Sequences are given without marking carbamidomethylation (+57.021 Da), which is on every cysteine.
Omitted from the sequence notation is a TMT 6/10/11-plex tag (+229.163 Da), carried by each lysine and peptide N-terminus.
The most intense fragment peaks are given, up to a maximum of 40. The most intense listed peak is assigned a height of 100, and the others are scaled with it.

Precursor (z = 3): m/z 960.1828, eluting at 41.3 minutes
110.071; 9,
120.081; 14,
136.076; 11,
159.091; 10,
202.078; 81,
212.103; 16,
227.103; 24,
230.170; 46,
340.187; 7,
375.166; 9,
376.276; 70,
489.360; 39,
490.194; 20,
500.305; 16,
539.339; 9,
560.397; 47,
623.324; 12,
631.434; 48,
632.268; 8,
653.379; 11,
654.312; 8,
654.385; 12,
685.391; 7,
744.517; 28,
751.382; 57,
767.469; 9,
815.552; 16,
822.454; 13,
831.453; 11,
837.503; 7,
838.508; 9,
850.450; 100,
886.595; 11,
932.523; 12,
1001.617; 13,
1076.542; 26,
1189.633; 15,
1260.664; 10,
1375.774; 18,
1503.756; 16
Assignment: YTEQVPEIANEPNYDAALAALK [0.99]
Modifications: only the fixed ones
Chemical formula: C124[13C]8H206N28[15N]2O41
Mass error: +3.5 ppm
Intensity explained: 76%
Bonds covered: 15 of 21
Protein: Thiol peroxidase (tpx, A0A411DM60)
Position in protein: 145-166
Residues whose order the peaks leave open: Y1-E3, P6-E7, N10-E11, P12-Y14
Interpreted peaks:
y1	376.276
y2	489.360
y3	560.397
y4	631.434
y5	744.517
y6	815.552
y7	886.595
y8	1001.617
y11	1375.774
b3	623.324
b4	751.382
b5	850.450
b7	1076.542
b8	1189.633
b9	1260.664
b11	1503.756
a5	822.454
int(PN)	212.103
int(PE)	227.103
int(PEI)	340.187
int(PNY)	375.166
int(PNYD)	490.194
int(PNYDAA)	632.268
int(PEIANE)	654.312
imm. Y	136.076
intact tag	230.170

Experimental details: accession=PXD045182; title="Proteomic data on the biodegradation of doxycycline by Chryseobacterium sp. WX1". Source organism: Chryseobacterium sp. P567. Conditions of this sample: strain: WX1; material: cells; time: 24 h; medium: doxycycline degradation medium. Enzyme: trypsin. Tandem mass spectra were obtained on Orbitrap Exploris 480 by means of HCD fragmentation.